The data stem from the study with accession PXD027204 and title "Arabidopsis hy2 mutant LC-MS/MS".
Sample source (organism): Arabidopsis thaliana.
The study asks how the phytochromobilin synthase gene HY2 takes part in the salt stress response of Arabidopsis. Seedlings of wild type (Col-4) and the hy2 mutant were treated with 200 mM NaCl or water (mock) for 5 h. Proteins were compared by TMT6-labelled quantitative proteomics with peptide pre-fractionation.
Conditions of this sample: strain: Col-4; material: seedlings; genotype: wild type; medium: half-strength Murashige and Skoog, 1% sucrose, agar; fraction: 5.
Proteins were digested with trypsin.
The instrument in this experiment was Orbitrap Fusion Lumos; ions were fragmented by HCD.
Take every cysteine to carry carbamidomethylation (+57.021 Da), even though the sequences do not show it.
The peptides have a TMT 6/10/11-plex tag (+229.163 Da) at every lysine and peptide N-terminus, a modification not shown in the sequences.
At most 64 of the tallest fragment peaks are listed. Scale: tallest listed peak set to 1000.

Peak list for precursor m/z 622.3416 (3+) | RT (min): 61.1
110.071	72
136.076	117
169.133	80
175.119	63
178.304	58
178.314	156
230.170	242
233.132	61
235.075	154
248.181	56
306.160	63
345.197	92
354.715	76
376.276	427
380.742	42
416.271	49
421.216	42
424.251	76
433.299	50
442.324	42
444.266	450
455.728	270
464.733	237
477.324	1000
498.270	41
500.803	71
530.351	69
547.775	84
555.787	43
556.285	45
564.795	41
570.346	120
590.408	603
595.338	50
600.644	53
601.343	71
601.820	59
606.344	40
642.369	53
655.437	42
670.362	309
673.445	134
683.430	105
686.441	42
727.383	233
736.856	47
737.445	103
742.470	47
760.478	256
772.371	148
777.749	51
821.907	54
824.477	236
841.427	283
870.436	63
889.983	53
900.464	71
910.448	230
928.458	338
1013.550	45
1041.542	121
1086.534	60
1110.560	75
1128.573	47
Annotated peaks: 477.324 y2, 590.408 y3, 444.266 b2, 376.276 y1, 928.458 b7, 670.362 b4, 841.427 b6, 760.478 y5-CH4SO, 230.170 intact tag, 824.477 y5, 727.383 b5, 910.448 b7-H2O, 235.075 int(SM[+15.9949]), 673.445 y4-CH4SO, 1041.542 b8, 737.445 y4, 345.197 b1, 1110.560 b9-H2O, 900.464 a7, 642.369 a4, 416.271 a2, 1128.573 b9, 1013.550 a8
ID: DVPEGNSLSM[+15.9949]ITK
Certainty: 99%
Modifications: oxidation on M10 | Molecular formula: C74[13C]8H139N17[15N]2O27S | Monoisotopic mass: 1864.0018 Da | Explained intensity: 64% | Residues the ladder does not order: P3-E4